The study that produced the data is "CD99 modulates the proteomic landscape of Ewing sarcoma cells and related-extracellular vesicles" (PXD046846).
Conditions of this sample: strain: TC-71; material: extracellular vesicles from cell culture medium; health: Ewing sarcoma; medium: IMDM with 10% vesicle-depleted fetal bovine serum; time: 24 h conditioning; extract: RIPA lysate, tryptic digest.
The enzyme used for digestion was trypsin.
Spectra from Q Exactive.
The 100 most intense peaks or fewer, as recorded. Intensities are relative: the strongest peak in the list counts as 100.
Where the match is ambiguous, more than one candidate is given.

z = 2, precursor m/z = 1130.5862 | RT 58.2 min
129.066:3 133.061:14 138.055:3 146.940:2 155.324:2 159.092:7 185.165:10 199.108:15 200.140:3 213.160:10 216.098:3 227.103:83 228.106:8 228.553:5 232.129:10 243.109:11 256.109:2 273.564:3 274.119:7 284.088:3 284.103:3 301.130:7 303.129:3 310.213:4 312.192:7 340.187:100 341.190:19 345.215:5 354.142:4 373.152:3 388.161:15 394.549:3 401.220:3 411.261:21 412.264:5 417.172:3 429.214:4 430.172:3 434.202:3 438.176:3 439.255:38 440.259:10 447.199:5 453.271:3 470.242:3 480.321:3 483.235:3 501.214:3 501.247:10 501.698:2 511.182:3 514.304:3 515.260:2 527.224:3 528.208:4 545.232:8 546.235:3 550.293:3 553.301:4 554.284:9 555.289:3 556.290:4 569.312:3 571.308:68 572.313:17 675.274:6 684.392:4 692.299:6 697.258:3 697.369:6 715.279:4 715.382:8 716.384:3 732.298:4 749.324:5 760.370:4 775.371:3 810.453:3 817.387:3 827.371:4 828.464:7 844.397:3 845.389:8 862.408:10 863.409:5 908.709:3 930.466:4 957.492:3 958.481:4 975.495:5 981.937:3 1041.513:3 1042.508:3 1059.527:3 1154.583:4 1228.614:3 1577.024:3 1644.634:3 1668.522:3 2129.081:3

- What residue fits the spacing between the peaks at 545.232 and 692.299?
  The gap is 147.067, which matches phenylalanine (F), residue mass 147.068.

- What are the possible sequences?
  SSQNQFGILTLSWNIPELVN
Est. probability: 0.99

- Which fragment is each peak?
  133.061  y1
159.092  Imm-W
232.129  y2
303.129  b3
340.187  internal IPE
341.190  internal IPE isotope
345.215  y3
388.161  internal SWN
417.172  b4
439.255  internal PELV
440.259  internal PELV isotope
447.199  internal NQFG
453.271  internal IPEL
501.247  internal LSWN
527.224  b5-18
528.208  b5-17
545.232  b5
546.235  b5 isotope
553.301  y5-18
554.284  y5-17
555.289  y5-17 isotope
571.308  y5
572.313  y5 isotope
675.274  b6-17
684.392  y6
692.299  b6
732.298  b7-17
749.324  b7
844.397  b8-18
845.389  b8-17
862.408  b8
863.409  b8 isotope
957.492  b9-18
975.495  b9
1059.527  b10-17

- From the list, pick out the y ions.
  y1, y2, y3, y5 and y6.

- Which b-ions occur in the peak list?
  b3, b4, b5, b6, b7, b8 and b9.

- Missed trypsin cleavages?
  No site was missed.

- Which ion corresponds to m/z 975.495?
  The signal at m/z 975.495 corresponds to b9, namely the first 9 residues (SSQNQFGIL), charge 1+.